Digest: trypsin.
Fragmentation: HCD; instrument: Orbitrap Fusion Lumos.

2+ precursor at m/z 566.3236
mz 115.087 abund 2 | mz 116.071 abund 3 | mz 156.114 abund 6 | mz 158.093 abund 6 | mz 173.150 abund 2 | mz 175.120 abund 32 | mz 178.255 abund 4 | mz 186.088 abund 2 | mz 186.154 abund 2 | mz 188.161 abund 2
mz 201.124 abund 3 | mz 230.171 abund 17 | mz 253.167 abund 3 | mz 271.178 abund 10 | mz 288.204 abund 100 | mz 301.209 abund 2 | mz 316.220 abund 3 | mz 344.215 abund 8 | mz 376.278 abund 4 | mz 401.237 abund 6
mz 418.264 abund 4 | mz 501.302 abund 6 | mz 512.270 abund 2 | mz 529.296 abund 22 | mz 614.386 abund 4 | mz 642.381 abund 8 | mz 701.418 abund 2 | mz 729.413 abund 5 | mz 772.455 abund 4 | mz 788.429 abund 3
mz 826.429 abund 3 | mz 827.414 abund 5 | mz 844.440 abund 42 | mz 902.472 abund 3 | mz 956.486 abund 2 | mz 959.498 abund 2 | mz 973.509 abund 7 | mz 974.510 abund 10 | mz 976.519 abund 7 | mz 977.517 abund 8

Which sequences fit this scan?
  [TMT6plex]-NGQLSDIR - almost certain

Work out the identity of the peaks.
y2 288.204
b6 844.440
y1 175.120
b3 529.296
whole tag 230.171
y2-17 271.178
b1 344.215
b4 642.381
a3 501.302
b2 401.237
y1-17 158.093
b5 729.413
b6-17 827.414
a4 614.386
a1 316.220
y7 788.429
b6-18 826.429
int(LS) 201.124
int(GQ) 186.088
a5 701.418
b3-17 512.270

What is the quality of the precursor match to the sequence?
Referenced to the computed m/z of 566.3196, the error is +7.0 ppm.